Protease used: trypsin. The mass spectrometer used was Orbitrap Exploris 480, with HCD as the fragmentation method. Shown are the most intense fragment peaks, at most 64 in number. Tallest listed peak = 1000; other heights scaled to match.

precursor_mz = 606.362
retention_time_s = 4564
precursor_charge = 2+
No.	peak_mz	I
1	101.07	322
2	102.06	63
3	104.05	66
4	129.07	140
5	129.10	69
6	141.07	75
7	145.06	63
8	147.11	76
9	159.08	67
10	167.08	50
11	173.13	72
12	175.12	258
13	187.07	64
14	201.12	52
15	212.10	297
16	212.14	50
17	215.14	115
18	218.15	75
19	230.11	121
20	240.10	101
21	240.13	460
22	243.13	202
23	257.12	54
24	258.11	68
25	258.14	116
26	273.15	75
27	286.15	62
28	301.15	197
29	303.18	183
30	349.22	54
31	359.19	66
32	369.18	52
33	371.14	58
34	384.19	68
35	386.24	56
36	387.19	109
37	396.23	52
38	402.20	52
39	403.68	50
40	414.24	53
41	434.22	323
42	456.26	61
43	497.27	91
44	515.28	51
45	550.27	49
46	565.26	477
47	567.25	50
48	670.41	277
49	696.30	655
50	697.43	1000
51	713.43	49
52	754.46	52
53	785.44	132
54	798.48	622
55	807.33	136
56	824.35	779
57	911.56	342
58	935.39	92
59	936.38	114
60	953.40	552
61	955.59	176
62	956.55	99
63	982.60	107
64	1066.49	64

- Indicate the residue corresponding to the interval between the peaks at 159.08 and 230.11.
  Spacing 71.03 -> alanine (A), residue mass 71.04.

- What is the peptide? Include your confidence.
  GTAALTPAVIAAR
Match confidence: 0.99
Not ruled out: -

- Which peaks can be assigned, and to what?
  - 697.43: y7
- 798.48: y8
- 911.56: y9
- 212.10: b3-H2O
- 175.12: y1
- 301.15: b4
- 230.11: b3
- 982.60: y10
- 497.27: b6-H2O
- 141.07: b2-H2O
- 273.15: a4
- 159.08: b2
- 349.22: y7^2+
- 515.28: b6
Apparently also in the isolation window: GSLEQMMMQR (2+, m/z 605.77): b2 145.06, b3 258.14, y2 303.18, b4 387.19, y3 434.22, y4 565.26, y5 696.30, y6 824.35, y7 953.40